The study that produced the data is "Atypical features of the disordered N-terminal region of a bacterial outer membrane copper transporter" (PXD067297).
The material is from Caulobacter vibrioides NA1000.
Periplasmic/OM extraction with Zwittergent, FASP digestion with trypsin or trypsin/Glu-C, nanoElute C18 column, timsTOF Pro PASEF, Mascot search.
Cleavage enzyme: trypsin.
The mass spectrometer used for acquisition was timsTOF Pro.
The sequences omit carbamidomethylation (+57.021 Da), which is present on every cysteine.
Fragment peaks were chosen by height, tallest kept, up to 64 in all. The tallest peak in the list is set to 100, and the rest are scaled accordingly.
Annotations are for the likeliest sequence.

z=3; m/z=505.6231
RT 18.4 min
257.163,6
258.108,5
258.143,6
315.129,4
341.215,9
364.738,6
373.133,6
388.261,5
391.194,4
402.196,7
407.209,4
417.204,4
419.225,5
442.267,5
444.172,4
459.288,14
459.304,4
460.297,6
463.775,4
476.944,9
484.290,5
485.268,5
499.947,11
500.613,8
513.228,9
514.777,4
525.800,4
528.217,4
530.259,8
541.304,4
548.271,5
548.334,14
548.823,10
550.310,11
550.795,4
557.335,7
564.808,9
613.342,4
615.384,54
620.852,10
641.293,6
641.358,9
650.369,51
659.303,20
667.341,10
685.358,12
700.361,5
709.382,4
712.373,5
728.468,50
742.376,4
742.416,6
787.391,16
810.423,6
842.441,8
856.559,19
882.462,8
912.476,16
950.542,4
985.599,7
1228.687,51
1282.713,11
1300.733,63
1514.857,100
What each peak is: 1514.857: precursor, 615.384: y6, 1228.687: y11, 650.369: y12^2, 728.468: y7, 659.303: b6, 856.559: y8, 787.391: b7, 548.334: y10-H2O^2, 459.288: y4, 499.947: precursor-NH3^3, 1282.713: y12-NH3, 548.823: y10-NH3^2, 620.852: b12^2, 641.358: y12-H2O^2, 513.228: b5-NH3, 882.462: b8-H2O, 530.259: b5, 557.335: y10^2, 985.599: y9, 402.196: b4, 258.143: y2-NH3, 257.163: y2-H2O, 364.738: y7^2, 641.293: b6-H2O, 373.133: internal-DQE, 388.261: y3, 258.108: internal-QE, 442.267: y4-NH3, 315.129: internal-ADQ, 444.172: internal-ADQE
Top candidate: SKADQEKLGVALQK, 0.99
Monoisotopic mass: 1513.8464 Da
Mass error: +0.7 ppm
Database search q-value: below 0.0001
From protein: Elongation factor G (fusA, B8H414)
Taxon: Caulobacter vibrioides
Precursor neutral mass: 1513.847 Da
Residues the ladder does not order: S1-K2, G9-V10, Q13-K14